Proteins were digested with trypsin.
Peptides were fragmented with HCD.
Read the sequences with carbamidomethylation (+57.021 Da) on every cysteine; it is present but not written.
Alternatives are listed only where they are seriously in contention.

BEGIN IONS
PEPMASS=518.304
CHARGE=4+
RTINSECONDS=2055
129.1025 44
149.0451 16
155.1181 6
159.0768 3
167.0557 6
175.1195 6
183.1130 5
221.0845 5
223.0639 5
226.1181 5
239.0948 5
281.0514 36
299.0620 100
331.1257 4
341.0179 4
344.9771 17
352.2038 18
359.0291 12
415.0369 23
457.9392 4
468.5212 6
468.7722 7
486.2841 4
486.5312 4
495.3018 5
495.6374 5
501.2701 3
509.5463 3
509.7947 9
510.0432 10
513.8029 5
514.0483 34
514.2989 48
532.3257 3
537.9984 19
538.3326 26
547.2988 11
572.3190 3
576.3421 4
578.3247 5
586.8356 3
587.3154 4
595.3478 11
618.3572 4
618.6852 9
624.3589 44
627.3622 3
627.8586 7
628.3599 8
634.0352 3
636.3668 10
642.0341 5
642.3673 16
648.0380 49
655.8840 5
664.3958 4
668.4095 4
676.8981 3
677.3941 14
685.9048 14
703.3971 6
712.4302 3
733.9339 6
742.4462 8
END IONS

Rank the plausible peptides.
KASGDKIVVVVRDRPFQR
Estimated probability: 99%

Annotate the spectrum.
175.1195 y1, 547.2988 y4, 703.3971 y5, 352.2038 y5^2, 586.8356 y9^2, 636.3668 y10^2, 685.9048 y11^2, 742.4462 y12^2, 495.3018 y12^3, 537.9984 y13^3, 576.3421 y14^3, 595.3478 y15^3, 624.3589 y16^3, 468.5212 y16^4, 648.0380 y17^3, 486.2841 y17^4, 587.3154 b6, 578.3247 y9-NH3^2, 627.3622 y10-H2O^2, 627.8586 y10-NH3^2, 676.8981 y11-H2O^2, 677.3941 y11-NH3^2, 733.9339 y12-NH3^2, 183.1130 b2-NH3, 513.8029 p-H2O^4, 514.0483 p-NH3^4, 331.1257 ASGD internal, 468.7722 y16^4 iso1, 486.5312 y17^4 iso1, 495.6374 y12^3 iso1, 514.2989 p-NH3^4 iso1, 538.3326 y13^3 iso1, 628.3599 y10-NH3^2 iso1